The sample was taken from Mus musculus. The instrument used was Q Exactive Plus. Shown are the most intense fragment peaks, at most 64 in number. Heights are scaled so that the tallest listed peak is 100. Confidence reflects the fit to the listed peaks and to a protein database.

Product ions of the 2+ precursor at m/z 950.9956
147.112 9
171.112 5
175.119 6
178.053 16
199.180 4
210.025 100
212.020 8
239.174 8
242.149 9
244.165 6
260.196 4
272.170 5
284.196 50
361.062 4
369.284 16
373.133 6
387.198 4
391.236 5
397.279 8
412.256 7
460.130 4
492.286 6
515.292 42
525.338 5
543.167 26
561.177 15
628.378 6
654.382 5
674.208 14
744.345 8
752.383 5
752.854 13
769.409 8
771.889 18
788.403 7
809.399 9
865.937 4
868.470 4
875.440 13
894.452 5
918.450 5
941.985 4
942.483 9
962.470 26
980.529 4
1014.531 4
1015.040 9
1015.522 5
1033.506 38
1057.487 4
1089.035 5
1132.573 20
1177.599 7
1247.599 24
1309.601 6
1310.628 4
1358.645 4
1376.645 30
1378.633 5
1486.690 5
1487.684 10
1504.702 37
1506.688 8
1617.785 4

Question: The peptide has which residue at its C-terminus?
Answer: That is lysine (K).

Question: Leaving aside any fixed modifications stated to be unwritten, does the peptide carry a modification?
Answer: Yes. To report: carbamidomethylation on C12.

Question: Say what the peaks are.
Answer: 284.196 is b3, 515.292 is y4, 1033.506 is y9, 1504.702 is y13, 1376.645 is y12, 962.470 is y8, 1247.599 is y11, 1132.573 is y10, 369.284 is a4, 752.854 is y13^2, 875.440 is y7, 1487.684 is y13-NH3, 809.399 is y14^2, 942.483 is p-NH3^2, 147.112 is y1, 242.149 is int(IQ), 769.409 is b7, 744.345 is y13-NH3^2, 397.279 is b4, 788.403 is y6, 412.256 is int(GLIQ), 373.133 is int(QED), 628.378 is y5, 171.112 is b2, 654.382 is b6, 752.383 is b7-NH3, 1486.690 is y13-H2O, 525.338 is b5, 894.452 is y16^2, 868.470 is b8, 941.985 is p-H2O^2, 1617.785 is y14, 865.937 is y15^2

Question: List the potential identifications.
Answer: LGLIQEDVASSC[+57.0215]IPRDK
Confidence: 0.99

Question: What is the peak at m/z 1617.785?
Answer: The ion y14 gives the peak at m/z 1617.785; it corresponds to the last 14 residues (IQEDVASSCIPRDK), charge 1+.